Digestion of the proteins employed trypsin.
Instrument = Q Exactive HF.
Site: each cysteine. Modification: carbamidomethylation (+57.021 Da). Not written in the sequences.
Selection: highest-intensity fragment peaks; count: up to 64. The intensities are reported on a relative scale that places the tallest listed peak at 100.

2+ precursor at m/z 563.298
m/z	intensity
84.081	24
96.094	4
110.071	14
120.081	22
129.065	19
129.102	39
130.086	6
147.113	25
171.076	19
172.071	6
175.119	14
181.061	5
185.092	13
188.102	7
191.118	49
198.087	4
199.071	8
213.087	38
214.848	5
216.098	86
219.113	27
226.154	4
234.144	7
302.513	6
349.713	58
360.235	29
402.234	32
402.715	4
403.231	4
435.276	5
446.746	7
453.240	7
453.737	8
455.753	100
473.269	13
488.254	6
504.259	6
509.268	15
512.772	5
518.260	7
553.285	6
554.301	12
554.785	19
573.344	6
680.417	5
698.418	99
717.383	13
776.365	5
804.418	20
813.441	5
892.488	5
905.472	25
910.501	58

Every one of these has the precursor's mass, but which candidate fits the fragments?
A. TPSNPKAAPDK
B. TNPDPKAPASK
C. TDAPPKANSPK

B fits best.

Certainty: 99%
Identified fragments:
455.75 → y9++
698.42 → y7+
216.10 → b2+
910.50 → y9+
349.71 → y7++
129.10 → y1-H2O+
213.09 → internal-PD
402.23 → y4+
147.11 → y1+
84.08 → K-NH3 immonium
554.79 → parent-NH3++
509.27 → internal-PDPKA
185.09 → internal-PD-CO
473.27 → y5+
199.07 → b2-NH3+
446.75 → y9-H2O++
188.10 → a2+
234.14 → y2+
504.26 → y10-NH3++
130.09 → y1-NH3+
813.44 → y8+
512.77 → y10++
892.49 → y9-H2O+
226.15 → internal-PK
198.09 → b2-H2O+